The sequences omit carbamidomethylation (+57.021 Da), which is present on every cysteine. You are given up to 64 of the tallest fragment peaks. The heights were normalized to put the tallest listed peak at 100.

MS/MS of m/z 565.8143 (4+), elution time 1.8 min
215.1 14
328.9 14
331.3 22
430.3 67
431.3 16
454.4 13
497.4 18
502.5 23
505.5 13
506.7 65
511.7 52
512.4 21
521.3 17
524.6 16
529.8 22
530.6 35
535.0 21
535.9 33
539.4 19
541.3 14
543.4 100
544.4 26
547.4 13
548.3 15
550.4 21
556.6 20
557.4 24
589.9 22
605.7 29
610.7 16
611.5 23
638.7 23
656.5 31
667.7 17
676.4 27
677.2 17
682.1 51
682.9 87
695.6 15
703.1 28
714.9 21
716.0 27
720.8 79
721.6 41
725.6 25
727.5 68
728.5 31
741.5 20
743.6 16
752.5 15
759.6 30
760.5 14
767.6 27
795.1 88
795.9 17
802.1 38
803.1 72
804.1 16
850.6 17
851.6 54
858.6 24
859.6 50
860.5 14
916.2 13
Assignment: VDFDSDKLKENLEALLVALK
Reliability: 99%
Mods: none
Formula: C102H170N24O33
Precursor error: -3.6 ppm
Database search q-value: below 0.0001
Observed mass: 2259.228 Da
Assigned peaks:
543.4 y5
682.9 y18^3
803.1 b14^2
727.5 y7
430.3 y4
859.6 b15^2
535.9 b14^3
728.5 y7 isotope
656.5 y6
703.1 b12^2
767.6 b13^2
544.4 y5 isotope
331.3 y3
431.3 y4 isotope
215.1 b2
328.9 y6^2
916.2 b16^2

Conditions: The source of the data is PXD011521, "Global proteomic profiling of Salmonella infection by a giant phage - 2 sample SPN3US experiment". Cleavage enzyme: trypsin. The data come from LTQ Orbitrap Velos. Fragment tolerance: 0.5 m/z.